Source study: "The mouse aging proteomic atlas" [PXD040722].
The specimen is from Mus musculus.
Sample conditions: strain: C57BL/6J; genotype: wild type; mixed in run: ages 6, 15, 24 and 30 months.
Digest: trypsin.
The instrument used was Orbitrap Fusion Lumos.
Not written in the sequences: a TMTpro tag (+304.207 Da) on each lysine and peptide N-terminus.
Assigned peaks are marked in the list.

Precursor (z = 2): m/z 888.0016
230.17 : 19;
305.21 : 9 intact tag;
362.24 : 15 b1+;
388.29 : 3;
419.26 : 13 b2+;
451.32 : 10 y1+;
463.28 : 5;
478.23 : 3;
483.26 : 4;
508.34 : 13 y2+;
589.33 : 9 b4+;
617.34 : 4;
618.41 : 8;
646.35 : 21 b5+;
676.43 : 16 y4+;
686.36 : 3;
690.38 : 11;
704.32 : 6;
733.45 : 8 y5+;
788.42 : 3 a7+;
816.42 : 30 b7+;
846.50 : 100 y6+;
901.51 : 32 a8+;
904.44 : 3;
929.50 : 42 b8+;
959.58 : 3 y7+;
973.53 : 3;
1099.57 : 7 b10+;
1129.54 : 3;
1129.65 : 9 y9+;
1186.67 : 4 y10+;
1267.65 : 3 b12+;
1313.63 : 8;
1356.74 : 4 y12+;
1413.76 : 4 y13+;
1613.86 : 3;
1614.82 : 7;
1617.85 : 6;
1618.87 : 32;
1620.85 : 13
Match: GGP[Oxidation]GGP[Oxidation]GLP[Oxidation]GPAGK
Conf.: 0.75
Observed mass: 1773.989 Da